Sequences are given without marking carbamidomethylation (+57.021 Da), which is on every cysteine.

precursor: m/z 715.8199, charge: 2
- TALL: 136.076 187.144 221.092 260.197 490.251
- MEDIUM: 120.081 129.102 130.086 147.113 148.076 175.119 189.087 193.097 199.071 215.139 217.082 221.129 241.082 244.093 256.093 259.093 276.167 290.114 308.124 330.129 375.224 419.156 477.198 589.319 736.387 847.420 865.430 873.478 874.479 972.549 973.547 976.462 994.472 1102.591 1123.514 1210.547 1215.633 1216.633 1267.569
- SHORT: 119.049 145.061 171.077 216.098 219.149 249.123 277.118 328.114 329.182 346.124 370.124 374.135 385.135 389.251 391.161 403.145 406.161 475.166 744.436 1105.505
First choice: YGSEQ[Deamidated]EFVDDLK
Chance of being right: 99%
Mods: deamidation on Q5
Calculated mass: 1429.6249 Da
Matched intensity: 74%
Bond coverage: 11 of 11
Organism: Homo sapiens
Annotated peaks:
Y immonium: 136.076
b2: 221.092
y2: 260.197
y4: 490.251
y6: 736.387
y5: 589.319
y7: 865.430
y11: 1267.569
y8: 994.472
y3: 375.224
y1: 147.113
a2: 193.097
int. SE: 217.082
b3: 308.124
y1-H2O: 129.102
int. EQ[Deamidated]: 259.093
int. SE-CO: 189.087
y10: 1210.547
int. FVDD: 477.198
int. VDD: 330.129
b3-H2O: 290.114
int. SE-H2O: 199.071
F immonium: 120.081
y9: 1123.514
y8-H2O: 976.462
y1-NH3: 130.086
b4-H2O: 419.156
y7-H2O: 847.420
int. EQ[Deamidated]-H2O: 241.082
int. EF: 277.118
int. Q[Deamidated]EF: 406.161
int. SEQ[Deamidated]: 346.124
int. EF-CO: 249.123
y9-H2O: 1105.505
int. SEQ[Deamidated]-H2O: 328.114
int. GSEQ[Deamidated]: 403.145
int. SEQ[Deamidated]E: 475.166
int. GS: 145.061

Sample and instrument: The sample was sourced from Homo sapiens. Sample details: clinical group: histologically normal; time: fetal; material: placenta; extract: basic reversed-phase peptide fractionation; method: basic reversed-phase fractionation, LTQ Orbitrap Elite; fraction: 14. Proteins were cut into peptides with trypsin. The fragmentation method was HCD.